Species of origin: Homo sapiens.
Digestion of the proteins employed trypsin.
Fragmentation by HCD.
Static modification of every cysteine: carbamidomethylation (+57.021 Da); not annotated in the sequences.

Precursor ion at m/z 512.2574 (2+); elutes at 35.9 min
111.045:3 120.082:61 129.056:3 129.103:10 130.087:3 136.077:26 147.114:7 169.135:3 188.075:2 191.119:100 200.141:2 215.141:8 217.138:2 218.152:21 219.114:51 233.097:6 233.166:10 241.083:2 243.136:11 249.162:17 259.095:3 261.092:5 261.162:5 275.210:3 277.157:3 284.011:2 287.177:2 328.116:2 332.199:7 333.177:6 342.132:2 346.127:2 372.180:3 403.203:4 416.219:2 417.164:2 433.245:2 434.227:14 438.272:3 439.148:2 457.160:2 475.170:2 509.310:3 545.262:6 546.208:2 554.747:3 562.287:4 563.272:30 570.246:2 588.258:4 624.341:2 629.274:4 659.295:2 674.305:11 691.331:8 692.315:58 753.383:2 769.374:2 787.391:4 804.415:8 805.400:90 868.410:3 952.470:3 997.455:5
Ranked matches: {"AFLEETN(deam)AK": "99%"}
Modifications: deamidation on N7
Molecular formula: C45H70N10O17
Precursor mass error: +8.0 ppm
Observed mass: 1022.500 Da
Matched peaks:
* 120.082 = Imm-F
* 129.103 = y1-H2O
* 130.087 = y1-NH3
* 147.114 = y1
* 191.119 = a2
* 200.141 = y2-H2O
* 215.141 = internal LE-CO
* 218.152 = y2
* 219.114 = b2
* 233.166 = internal FL-CO
* 241.083 = internal EE-H2O
* 243.136 = internal LE
* 259.095 = internal EE
* 261.162 = internal FL
* 328.116 = internal ETN(deam)-H2O
* 332.199 = b3
* 333.177 = y3
* 346.127 = internal ETN(deam)
* 372.180 = internal LEE
* 403.203 = y7(2+)
* 416.219 = y4-H2O
* 417.164 = internal ETN(deam)A
* 434.227 = y4
* 475.170 = internal EETN(deam)
* 545.262 = y5-H2O
* 563.272 = y5
* 674.305 = y6-H2O
* 691.331 = b6
* 692.315 = y6
* 787.391 = y7-H2O
* 805.400 = y7
* 952.470 = y8